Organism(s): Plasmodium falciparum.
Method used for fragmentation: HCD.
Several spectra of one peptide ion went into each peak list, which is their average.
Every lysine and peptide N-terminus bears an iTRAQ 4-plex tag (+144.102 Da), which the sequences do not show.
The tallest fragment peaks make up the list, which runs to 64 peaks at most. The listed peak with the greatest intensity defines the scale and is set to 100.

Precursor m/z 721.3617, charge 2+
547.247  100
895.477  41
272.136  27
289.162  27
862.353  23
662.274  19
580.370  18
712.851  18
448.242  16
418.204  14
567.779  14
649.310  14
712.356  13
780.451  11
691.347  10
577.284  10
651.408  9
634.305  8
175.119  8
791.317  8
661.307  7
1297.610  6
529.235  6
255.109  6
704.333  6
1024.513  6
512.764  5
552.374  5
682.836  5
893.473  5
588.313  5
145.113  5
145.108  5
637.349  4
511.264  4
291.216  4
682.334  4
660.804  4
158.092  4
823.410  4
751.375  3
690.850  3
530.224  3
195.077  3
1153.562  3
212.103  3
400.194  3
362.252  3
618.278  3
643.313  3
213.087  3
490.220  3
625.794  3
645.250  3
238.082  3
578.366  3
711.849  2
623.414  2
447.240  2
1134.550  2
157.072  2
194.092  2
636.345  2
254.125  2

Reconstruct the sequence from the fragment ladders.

The uncharged mass of the precursor at m/z 721.3617 (2+) is 1440.709 Da.

y series, C-terminal end first, starting from the mass of water plus a proton (19.018):
y1 175.119: +156.101 = R
y2 289.162: +114.043 = N
y3 418.204: +129.042 = E
y4 547.247: +129.043 = E
y5 662.274: +115.027 = D
y6 791.317: +129.043 = E
y7 862.353: +71.036 = A
y8 1134.550: +272.197 = K(+144.10)
Spacing between the final y ion and MH+: 307.17 = Y with the terminal +144.10

From a start of one proton (1.007), the b ions read from the N-terminal end:
b2 580.370: +579.363 = a gap, perhaps K(+144.10) + Y, after taking off the terminal +144.10
b3 651.408: +71.038 = A
b4 780.451: +129.043 = E
b5 895.477: +115.026 = D
b6 1024.513: +129.036 = E
b7 1153.562: +129.049 = E
Remainder from the last b ion to MH+ minus water: 270.14 = a gap, perhaps N + R

The peptide comes out as YKAEDEENR, calculated mass 1440.709 Da.

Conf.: 99%
Fragment matches: cleaved tag 145.108, y1-NH3 158.092, y1 175.119, y2-NH3 272.136, y2 289.162, y3-H2O 400.194, y3 418.204, b5++ 448.242, b6++ 512.764, y4-H2O 529.235, y4-NH3 530.224, y4 547.247, a2 552.374, y8++ 567.779, b7++ 577.284, b2 580.370, int KAED 588.313, a3 623.414, b8-NH3++ 625.794, b8++ 634.305, y5-NH3 645.250, b3 651.408, y5 662.274, p-H2O++ 712.356, p-NH3++ 712.851, b4 780.451, y6 791.317, y7 862.353, b5 895.477, b6 1024.513, y8 1134.550, b7 1153.562